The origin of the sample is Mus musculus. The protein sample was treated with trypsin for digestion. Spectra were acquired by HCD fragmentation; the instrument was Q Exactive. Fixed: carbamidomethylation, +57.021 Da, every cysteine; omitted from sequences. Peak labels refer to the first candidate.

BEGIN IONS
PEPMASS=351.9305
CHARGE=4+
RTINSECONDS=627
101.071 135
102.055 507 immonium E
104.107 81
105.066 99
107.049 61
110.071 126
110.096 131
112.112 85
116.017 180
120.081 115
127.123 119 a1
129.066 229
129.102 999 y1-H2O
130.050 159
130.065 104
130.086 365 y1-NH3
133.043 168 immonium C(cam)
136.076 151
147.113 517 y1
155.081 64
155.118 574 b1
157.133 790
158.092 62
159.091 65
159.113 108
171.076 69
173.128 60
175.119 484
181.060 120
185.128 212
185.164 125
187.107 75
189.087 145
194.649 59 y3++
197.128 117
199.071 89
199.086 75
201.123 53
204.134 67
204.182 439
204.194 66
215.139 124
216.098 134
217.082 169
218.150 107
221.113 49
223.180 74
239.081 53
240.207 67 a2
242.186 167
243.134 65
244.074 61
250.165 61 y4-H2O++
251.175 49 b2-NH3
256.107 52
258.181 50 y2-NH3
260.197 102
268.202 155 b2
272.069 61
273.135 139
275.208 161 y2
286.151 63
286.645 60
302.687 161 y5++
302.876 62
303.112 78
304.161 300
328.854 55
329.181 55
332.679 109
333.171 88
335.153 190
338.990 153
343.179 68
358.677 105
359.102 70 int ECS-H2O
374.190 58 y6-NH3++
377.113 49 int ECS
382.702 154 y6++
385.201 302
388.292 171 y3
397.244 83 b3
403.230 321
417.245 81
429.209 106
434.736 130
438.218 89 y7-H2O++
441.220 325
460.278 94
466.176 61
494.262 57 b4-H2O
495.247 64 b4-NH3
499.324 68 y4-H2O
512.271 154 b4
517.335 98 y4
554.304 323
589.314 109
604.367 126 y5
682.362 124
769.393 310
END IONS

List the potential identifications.
[+26.0157]-KLEDECSELKK
Reliability: 0.90

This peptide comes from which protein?
Myosin-2 (Myh2, G3UW82), residues 949 to 959 (other genes whose proteins hold it: 6).

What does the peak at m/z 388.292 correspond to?
Ion: y3. m/z: 388.292. Corresponds to the last 3 residues (LKK), charge 1+.

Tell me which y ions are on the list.
y1, y2, y3, y4, y5 and y6.